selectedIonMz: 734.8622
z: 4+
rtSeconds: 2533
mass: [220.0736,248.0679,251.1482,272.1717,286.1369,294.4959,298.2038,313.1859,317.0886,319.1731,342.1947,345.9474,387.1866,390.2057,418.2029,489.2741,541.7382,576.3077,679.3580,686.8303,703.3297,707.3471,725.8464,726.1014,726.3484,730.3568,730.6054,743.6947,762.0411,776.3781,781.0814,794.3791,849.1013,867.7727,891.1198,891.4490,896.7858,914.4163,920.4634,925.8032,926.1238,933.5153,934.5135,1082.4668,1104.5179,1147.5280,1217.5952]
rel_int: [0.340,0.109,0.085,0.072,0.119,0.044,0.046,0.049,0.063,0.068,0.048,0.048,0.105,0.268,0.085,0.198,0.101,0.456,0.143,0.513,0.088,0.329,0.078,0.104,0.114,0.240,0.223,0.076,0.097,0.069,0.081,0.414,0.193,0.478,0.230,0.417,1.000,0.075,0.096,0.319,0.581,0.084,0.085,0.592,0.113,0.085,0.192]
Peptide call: C(cam)SSGGFGSRSLYNLRGNKSISMSVAGSR via the M+1 peak, strong, 90%
Modified residues: carbamidomethylation on C1
Chemical formula: C120H199N41O41S2
Monoisotopic mass: 2934.4189 Da
Intensity explained: 50%
Protein: Keratin, type II cytoskeletal 4 (KRT4, P19013)
Protein positions: 42-69
Fragment annotation: 220.0736 -> a2; 248.0679 -> b2; 317.0886 -> b3-H2O; 319.1731 -> y3; 390.2057 -> y4; 489.2741 -> y5; 576.3077 -> y6; 707.3471 -> y7; 730.3568 -> p-NH3⁴⁺; 730.6054 -> p-NH3⁴⁺ iso1; 743.6947 -> b21³⁺; 776.3781 -> y8-H2O; 794.3791 -> y8; 867.7727 -> y25³⁺; 896.7858 -> y26³⁺; 920.4634 -> y17²⁺; 925.8032 -> y27³⁺

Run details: Source species: Homo sapiens. Digestion enzyme: trypsin. Peptide fragmentation: HCD.